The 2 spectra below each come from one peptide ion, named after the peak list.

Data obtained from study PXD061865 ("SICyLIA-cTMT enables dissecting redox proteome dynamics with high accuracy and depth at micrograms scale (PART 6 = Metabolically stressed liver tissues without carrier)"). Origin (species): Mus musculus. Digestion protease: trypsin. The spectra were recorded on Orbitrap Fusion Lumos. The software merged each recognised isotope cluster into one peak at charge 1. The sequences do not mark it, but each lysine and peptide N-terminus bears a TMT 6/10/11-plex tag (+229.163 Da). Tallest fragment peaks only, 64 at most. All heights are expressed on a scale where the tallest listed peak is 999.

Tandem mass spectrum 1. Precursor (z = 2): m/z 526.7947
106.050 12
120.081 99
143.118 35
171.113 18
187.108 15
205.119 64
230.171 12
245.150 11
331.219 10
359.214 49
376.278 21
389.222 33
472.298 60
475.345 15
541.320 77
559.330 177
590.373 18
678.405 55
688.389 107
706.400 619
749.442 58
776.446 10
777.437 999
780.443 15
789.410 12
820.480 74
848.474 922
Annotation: 106.050 [y_1], 120.081 [F immonium], 143.118 [int(AV-CO)], 171.113 [int(AV)], 187.108 [y_2-H2O], 205.119 [y_2], 230.171 [intact tag], 331.219 [a_1], 359.214 [b_1], 389.222 [int(FAAV)], 472.298 [b_2], 541.320 [b_3-H2O], 559.330 [b_3], 678.405 [a_4], 688.389 [b_4-H2O], 706.400 [b_4], 749.442 [a_5], 777.437 [b_5], 820.480 [a_6], 848.474 [b_6]
Suggested sequence: ELSFAAVS
Match probability: 99%

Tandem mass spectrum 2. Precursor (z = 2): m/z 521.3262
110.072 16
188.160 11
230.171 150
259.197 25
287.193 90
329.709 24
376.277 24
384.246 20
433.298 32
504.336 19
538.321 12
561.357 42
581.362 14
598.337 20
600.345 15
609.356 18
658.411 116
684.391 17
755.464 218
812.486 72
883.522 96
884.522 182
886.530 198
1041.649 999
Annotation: 230.171 [intact tag], 259.197 [a_1], 287.193 [b_1], 329.709 [y_5++], 376.277 [y_1], 384.246 [b_2], 433.298 [y_2], 504.336 [y_3], 538.321 [b_4], 561.357 [y_4], 581.362 [a_5], 609.356 [b_5], 658.411 [y_5], 755.464 [y_6], 1041.649 [precursor]
Suggested sequence: GPPGAGK
Match probability: 99%